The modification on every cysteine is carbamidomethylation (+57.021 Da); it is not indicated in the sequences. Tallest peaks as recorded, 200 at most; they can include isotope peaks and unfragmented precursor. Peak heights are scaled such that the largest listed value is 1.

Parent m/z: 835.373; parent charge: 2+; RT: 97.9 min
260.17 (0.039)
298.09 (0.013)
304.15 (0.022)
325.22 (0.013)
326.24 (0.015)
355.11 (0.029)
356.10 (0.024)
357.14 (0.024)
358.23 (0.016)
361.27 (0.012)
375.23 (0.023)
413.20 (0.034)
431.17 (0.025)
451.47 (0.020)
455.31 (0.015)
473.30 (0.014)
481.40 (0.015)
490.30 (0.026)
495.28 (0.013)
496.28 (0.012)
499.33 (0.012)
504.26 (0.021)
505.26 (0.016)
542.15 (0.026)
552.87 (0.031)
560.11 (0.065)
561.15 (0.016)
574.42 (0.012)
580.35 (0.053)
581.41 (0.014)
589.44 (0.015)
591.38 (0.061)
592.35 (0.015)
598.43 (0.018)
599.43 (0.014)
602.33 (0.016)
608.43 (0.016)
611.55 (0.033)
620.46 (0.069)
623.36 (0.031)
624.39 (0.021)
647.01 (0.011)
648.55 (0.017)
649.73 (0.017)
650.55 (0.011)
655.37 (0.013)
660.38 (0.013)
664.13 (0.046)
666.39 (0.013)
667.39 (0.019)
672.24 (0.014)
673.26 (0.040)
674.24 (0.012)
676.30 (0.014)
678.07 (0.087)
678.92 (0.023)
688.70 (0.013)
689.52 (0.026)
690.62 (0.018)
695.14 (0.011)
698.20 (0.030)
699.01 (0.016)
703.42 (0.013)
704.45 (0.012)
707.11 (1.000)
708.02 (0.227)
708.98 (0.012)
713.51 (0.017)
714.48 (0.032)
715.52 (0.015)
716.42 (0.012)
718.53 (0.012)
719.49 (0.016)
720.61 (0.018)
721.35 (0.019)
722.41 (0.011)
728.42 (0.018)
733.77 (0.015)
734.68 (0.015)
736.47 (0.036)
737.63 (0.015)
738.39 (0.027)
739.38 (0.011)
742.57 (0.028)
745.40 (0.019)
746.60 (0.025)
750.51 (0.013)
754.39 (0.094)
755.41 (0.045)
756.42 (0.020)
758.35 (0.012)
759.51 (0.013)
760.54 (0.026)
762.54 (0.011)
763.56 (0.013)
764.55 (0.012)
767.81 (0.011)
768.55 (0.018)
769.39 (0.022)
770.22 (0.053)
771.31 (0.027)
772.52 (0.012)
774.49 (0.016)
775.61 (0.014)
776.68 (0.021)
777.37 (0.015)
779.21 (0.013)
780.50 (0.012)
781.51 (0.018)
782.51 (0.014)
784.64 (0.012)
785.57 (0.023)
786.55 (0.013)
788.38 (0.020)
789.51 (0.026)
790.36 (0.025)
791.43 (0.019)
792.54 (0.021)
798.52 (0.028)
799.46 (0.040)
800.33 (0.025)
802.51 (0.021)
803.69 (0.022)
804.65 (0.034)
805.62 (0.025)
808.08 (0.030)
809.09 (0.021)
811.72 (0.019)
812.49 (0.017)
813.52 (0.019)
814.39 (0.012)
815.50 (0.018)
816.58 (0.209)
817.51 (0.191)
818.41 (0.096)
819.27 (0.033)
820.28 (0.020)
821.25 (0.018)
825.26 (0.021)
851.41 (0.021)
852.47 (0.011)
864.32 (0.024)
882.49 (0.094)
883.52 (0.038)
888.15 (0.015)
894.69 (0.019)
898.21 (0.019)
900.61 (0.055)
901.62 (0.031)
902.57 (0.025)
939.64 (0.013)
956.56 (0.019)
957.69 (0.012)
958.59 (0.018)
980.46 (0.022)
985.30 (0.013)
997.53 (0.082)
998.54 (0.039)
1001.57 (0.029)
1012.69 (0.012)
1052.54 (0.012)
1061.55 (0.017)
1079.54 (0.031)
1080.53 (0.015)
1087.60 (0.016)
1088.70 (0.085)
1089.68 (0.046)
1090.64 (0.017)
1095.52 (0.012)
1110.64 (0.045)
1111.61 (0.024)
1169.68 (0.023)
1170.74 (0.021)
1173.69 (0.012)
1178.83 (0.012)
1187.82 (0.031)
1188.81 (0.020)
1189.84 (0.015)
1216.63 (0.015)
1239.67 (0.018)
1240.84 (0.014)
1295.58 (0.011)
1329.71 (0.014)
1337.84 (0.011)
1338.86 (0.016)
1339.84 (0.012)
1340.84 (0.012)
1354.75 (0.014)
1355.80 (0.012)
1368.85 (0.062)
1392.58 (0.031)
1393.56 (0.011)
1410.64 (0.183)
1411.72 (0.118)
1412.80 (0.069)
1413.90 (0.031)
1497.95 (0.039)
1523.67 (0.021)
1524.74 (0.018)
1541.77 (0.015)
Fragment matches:
* 260.17 = y2 +LK
* 375.23 = y3 +D
* 504.26 = y4 +E
* 591.38 = y5 +S
* 754.39 = y6 +Y
* 882.49 = y7 +K
* 997.53 = y8 +D
* 1110.64 = y9 +L
* 678.07 = y11^2 +DE
* 431.17 = b4
* 673.26 = b6 +EL
* 1079.54 = b9 +DKY
* 1410.64 = b12 +SED
* 1523.67 = b13 +L
* 736.47 = y6-H2O
* 980.46 = y8-NH3
* 413.20 = b4-H2O
* 542.15 = b5-H2O
* 770.22 = b7-H2O
* 1392.58 = b12-H2O
* 592.35 = y5 M+1
* 674.24 = b6 M+1
* 737.63 = y6-H2O M+1
* 755.41 = y6 M+1
* 771.31 = b7-H2O M+1
* 883.52 = y7 M+1
* 998.54 = y8 M+1
* 1080.53 = b9 M+1
* 1111.61 = y9 M+1
* 1411.72 = b12 M+1
* 1524.74 = b13 M+1
Plausible peptides: {"(+27.99)-GTEDELDKYSEDLK": "high, 85%"}
Molecular formula: C70H108N16O31
Share of listed intensity explained: 22%
From protein: Isoform 2 of Tropomyosin alpha-4 chain (TPM4, P67936-2)
Location: 52-65
Taxon: Homo sapiens
Order taken from the database: G1-E3

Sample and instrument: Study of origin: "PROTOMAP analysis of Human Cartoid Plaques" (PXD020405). Species of origin: Homo sapiens. Sample conditions: material: carotid atherosclerotic plaque tissue; clinical group: carotid atherosclerosis; method: SDS-PAGE in-gel tryptic digest, label-free LC-MS/MS; fraction: gel band 14. The proteins were cleaved with trypsin. Dissociation method: CID. Fragment tolerance: 0.5 m/z.